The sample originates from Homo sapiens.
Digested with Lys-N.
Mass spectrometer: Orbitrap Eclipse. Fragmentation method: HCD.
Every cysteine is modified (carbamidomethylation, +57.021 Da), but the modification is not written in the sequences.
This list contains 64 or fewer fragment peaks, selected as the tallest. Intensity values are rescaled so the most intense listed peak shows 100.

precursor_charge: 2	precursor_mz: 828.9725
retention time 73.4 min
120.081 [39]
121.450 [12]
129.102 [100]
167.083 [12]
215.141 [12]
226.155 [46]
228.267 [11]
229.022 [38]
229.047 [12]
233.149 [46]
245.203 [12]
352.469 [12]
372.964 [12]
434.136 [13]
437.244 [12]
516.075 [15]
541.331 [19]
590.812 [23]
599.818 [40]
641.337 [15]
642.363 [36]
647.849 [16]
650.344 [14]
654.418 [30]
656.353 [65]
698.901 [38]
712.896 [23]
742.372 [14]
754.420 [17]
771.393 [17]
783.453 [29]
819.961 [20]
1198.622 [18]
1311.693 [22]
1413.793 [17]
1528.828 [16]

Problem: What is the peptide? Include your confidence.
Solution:
  KPTTIIEKN(+0.98)GDILTL (prob. 95%)

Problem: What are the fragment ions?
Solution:
656.353,b12(2+)
226.155,b2
233.149,y2
599.818,b11(2+)
654.418,b6
783.453,b7
590.812,b11-H2O(2+)
712.896,b13(2+)
1311.693,b12
819.961,p-H2O(2+)
541.331,b5
1198.622,b11
1413.793,y13-H2O
754.420,b14-H2O(2+)
647.849,b12-NH3(2+)
1528.828,y14
215.141,y2-H2O

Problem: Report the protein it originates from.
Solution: Fatty acid-binding protein, heart (FABP3, P05413), residues 38 to 52.